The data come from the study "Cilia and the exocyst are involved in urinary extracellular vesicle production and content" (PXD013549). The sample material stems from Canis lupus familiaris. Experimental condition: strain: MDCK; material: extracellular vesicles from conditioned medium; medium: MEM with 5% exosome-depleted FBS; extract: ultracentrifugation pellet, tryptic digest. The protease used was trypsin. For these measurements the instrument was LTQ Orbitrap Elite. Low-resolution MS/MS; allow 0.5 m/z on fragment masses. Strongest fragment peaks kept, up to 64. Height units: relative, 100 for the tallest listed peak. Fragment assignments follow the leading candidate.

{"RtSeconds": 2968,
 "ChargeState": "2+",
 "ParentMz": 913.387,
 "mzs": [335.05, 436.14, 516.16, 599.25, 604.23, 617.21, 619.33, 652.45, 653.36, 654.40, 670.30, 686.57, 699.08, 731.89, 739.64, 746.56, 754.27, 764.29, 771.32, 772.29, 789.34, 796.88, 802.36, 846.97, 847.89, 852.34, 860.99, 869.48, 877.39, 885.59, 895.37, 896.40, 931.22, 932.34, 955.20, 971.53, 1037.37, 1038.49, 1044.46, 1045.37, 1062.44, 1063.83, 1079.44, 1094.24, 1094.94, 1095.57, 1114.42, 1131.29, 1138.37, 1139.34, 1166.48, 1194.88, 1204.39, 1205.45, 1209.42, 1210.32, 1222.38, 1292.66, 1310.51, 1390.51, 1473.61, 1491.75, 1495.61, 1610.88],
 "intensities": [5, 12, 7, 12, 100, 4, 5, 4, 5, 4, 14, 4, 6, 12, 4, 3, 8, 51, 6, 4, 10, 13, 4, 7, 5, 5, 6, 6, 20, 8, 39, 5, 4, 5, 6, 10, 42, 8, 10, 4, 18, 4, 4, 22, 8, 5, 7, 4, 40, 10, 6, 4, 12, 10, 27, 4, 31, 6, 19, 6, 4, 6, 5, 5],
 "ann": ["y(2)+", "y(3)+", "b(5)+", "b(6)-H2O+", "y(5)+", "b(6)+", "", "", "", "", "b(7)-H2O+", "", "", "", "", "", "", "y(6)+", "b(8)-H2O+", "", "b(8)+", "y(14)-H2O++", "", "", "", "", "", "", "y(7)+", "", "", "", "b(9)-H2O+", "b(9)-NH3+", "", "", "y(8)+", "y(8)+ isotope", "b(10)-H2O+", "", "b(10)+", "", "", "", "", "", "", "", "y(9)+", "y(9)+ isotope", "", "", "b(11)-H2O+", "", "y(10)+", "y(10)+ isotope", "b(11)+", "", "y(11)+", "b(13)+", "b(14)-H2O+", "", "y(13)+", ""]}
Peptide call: (+57.02)-SADGQTATC(+57.02)LC(+57.02)PATC(+57.02)R [55%]; or SAD(+57.02)GQTATC(+57.02)LC(+57.02)PATC(+57.02)R [10%]
Positional isomers that this scan does not fully resolve.